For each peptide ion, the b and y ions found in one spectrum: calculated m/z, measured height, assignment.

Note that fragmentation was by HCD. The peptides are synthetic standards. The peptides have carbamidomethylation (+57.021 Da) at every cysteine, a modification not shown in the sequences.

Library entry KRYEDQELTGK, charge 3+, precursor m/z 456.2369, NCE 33
147.113 65 y1
204.134 91 y2
285.203 5 b2
289.158 8 b4²⁺
305.182 100 y3
346.672 39 b5²⁺
410.701 9 b6²⁺
418.266 55 y4
475.222 22 b7²⁺
531.764 5 b8²⁺
547.309 39 y5
577.309 27 b4
610.799 7 b10²⁺
619.804 7 y10²⁺
692.336 54 b5
790.394 7 y7
820.395 15 b6
949.437 24 b7

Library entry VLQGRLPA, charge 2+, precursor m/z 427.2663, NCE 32
187.108 13 y2
213.160 9 b2
300.192 2 y3
321.190 2 y6²⁺
377.732 3 y7²⁺
456.293 2 y4
513.314 45 y5
554.341 5 b5
641.373 100 y6
667.425 2 b6
754.457 17 y7

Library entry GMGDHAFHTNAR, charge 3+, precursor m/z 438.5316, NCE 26
175.119 2 y1
189.069 9 b2
246.091 1 b3
246.156 2 y2
299.656 5 y5²⁺
360.199 6 y3
373.191 2 y6²⁺
408.709 5 y7²⁺
427.174 4 b8²⁺
461.247 22 y4
477.239 26 y8²⁺
477.698 1 b9²⁺
534.752 6 y9²⁺
563.263 100 y10²⁺
569.214 2 b6
598.306 12 y5
628.783 2 y11²⁺
716.282 2 b7
745.374 13 y6
816.411 9 y7

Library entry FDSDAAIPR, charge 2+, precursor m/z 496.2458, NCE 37
175.119 23 y1
263.103 36 b2
272.172 53 y2
350.135 3 b3
385.256 17 y3
456.293 42 y4
465.162 2 b4
527.330 100 y5
642.357 27 y6
729.389 77 y7
844.416 42 y8

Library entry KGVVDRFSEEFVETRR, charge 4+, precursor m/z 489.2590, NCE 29
175.119 3 y1
216.638 14 y3²⁺
404.227 4 y6²⁺
468.749 3 y7²⁺
485.916 7 y11³⁺
524.258 2 y12³⁺
557.281 10 y13³⁺
561.310 1 y4
574.291 2 b10²⁺
576.786 2 y9²⁺
590.304 11 y14³⁺
609.311 100 y15³⁺
647.825 2 b11²⁺
650.320 2 y10²⁺
761.880 1 b13²⁺

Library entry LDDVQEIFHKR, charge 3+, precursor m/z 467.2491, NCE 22
175.119 2 y1
229.118 20 b2
294.174 1 y4²⁺
344.145 6 b3
350.716 2 y5²⁺
415.238 4 y6²⁺
440.273 2 y3
443.214 1 b4
479.267 15 y7²⁺
528.801 13 y8²⁺
586.315 91 y9²⁺
643.828 100 y10²⁺
700.425 1 y5
829.468 2 y6

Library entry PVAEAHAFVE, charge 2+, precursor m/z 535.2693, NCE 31
148.060 40 y1
197.128 47 b2
247.129 30 y2
268.166 9 b3
303.156 36 b6²⁺
338.674 100 b7²⁺
394.197 3 y3
397.208 5 b4
412.208 91 b8²⁺
461.743 22 b9²⁺
465.234 2 y4
468.245 5 b5
602.293 6 y5
605.304 13 b6
673.330 10 y6
676.341 27 b7
802.373 7 y7
823.410 26 b8
873.410 58 y8
922.478 8 b9
972.479 19 y9

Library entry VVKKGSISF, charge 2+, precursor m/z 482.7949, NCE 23
166.086 53 y1
199.144 94 b2
228.171 2 b4²⁺
253.118 100 y2
327.239 3 b3
356.739 6 b7²⁺
366.202 2 y3
383.727 56 y7²⁺
400.255 69 b8²⁺
433.261 60 y8²⁺
455.334 4 b4
510.256 2 y5
599.388 2 b6
638.351 11 y6
712.472 24 b7
766.446 69 y7
799.504 12 b8
865.514 8 y8

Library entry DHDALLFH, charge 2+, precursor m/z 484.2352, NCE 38
156.077 100 y1
253.093 49 b2
303.145 24 y2
368.120 27 b3
416.229 4 y3
426.722 1 y7²⁺
439.157 38 b4
552.241 19 b5
600.350 2 y5
665.325 3 b6
715.377 2 y6